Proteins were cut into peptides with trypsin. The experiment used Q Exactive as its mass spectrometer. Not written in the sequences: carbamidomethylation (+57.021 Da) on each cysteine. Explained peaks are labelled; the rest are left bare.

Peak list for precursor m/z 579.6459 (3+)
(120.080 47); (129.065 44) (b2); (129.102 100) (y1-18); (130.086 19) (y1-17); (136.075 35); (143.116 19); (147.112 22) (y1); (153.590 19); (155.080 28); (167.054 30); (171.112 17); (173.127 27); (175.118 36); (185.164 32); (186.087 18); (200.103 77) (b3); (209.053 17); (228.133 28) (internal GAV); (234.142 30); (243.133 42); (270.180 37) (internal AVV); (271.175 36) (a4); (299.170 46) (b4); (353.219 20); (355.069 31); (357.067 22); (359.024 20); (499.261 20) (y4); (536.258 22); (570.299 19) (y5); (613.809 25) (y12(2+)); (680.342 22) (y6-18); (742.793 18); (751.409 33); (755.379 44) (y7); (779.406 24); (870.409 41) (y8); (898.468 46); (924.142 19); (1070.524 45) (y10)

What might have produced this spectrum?
AGAVVLGVSLDGQASHQK, 0.99

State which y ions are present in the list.
y1, y4, y5, y7, y8, y10 and y12.

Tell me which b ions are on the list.
b2, b3 and b4.

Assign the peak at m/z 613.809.
Ion: y12(2+). m/z: 613.809. Corresponds to the last 12 residues (GVSLDGQASHQK), charge 2+.

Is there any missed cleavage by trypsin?
There are none.